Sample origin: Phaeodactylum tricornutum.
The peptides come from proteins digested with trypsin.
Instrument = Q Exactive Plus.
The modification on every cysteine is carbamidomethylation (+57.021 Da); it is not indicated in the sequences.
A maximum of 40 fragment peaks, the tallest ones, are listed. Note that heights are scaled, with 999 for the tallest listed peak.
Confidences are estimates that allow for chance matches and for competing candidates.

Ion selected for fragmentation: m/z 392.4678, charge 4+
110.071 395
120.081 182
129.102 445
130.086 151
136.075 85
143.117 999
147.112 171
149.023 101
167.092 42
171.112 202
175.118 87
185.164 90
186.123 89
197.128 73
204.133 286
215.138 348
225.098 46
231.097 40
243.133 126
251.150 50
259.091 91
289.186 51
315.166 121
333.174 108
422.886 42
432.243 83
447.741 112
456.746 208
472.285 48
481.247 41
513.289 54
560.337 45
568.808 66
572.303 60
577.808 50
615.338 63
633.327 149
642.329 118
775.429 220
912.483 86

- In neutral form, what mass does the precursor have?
  Take the m/z, subtract 1.00728, multiply what remains by 4, and you get 1565.842 Da.

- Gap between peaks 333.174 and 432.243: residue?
  They sit 99.069 apart, and that matches valine (V) (residue mass 99.068).

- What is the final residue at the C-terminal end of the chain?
  Lysine (K)

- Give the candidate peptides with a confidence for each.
  AVLEEIHSQKVEGK
Probability correct: 0.99
Close rivals: n/a

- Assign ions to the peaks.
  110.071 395 immonium H
120.081 182 ?
129.102 445 y1-H2O
130.086 151 y1-NH3
136.075 85 ?
143.117 999 a2
147.112 171 y1
149.023 101 ?
167.092 42 y3++
171.112 202 b2
175.118 87 ?
185.164 90 ?
186.123 89 y2-H2O
197.128 73 ?
204.133 286 y2
215.138 348 internal-LE-CO
225.098 46 internal-HS
231.097 40 internal-EE-CO
243.133 126 internal-LE
251.150 50 internal-IH
259.091 91 internal-EE
289.186 51 ?
315.166 121 y3-H2O
333.174 108 y3
422.886 42 ?
432.243 83 y4
447.741 112 y8-H2O++
456.746 208 y8++
472.285 48 ?
481.247 41 internal-HSQK
513.289 54 y9++
560.337 45 y5
568.808 66 y10-H2O++
572.303 60 ?
577.808 50 y10++
615.338 63 ?
633.327 149 y11-H2O++
642.329 118 y11++
775.429 220 y7
912.483 86 y8

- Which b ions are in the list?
  b2.